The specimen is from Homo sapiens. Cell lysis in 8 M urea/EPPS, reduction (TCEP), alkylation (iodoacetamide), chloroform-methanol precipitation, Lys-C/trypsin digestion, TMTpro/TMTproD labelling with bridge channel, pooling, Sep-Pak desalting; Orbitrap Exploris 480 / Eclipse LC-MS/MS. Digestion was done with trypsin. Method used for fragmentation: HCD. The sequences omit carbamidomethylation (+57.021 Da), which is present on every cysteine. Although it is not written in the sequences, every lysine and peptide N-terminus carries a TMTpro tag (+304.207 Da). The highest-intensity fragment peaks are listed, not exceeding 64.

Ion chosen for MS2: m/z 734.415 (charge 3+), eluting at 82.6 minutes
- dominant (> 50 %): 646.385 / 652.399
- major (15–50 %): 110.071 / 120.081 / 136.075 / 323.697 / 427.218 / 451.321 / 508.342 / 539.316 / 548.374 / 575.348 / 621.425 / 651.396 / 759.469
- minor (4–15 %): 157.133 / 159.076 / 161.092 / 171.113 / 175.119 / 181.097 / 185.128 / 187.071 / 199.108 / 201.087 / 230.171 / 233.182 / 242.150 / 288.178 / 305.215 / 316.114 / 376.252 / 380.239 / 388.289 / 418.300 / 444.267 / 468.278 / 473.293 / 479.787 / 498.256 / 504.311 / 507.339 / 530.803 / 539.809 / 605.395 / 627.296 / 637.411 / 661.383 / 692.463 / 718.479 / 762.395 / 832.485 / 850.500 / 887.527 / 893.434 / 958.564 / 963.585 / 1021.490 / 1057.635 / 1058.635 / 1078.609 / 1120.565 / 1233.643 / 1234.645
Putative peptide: AQAALQAVNSVQSGNLALAA [very likely]
Mods: only the fixed ones
Formula: C88[13C]7H162N26[15N]2O31
Matched intensity: 19%
Species: Homo sapiens
Specificity: one end was not made by the enzyme
Residues whose order the peaks leave open: N9-L18
Matched peaks: y2 = 161.092; cleaved tag = 305.215; b1 = 376.252; b2 = 504.311; b3 = 575.348; b4 = 646.385; b5 = 759.469; b6 = 887.527; b7 = 958.564; b8 = 1057.635; b8 isotope = 1058.635